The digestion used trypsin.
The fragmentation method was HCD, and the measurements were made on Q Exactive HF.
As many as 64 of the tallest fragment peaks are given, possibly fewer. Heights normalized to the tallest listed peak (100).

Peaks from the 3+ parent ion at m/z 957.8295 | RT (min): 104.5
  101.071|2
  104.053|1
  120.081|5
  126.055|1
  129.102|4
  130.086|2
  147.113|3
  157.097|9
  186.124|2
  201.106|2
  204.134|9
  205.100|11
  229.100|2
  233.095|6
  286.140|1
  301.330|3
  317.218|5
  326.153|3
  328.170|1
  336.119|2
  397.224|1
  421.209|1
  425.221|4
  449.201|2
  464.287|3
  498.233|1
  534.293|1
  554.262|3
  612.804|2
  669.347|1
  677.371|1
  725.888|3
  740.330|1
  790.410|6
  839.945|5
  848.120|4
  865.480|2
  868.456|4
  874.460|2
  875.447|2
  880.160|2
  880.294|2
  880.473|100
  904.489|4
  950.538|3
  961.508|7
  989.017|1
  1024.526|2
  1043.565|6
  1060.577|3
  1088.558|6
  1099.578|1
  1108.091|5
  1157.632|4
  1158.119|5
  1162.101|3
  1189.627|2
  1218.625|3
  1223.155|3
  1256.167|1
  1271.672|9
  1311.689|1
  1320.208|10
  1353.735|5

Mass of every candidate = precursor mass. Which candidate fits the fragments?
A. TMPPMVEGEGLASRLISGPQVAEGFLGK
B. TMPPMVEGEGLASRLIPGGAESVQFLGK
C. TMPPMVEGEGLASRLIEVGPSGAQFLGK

(C)

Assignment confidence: 0.99
Peak annotations: imm. Q (101.071) | imm. M (104.053) | imm. F (120.081) | y1-H2O (129.102) | y1-NH3 (130.086) | y1 (147.113) | y2-H2O (186.124) | y2 (204.134) | a2 (205.100) | b2 (233.095) | VEG internal (286.140) | y3 (317.218) | MPP internal (326.153) | PMV internal (328.170) | PPMV internal (425.221) | y4 (464.287) | PPMVE internal (554.262) | y8-NH3 (790.410) | y25+++ (848.120) | y17++ (865.480) | y26+++ (880.473) | y9 (904.489) | y19++ (950.538) | y10 (961.508) | b20-NH3++ (1024.526) | y21++ (1043.565) | y11 (1060.577) | y22-NH3++ (1099.578) | y22++ (1108.091) | y23++ (1157.632) | y12 (1189.627) | y24++ (1223.155) | y25++ (1271.672) | y26-NH3++ (1311.689) | y26++ (1320.208)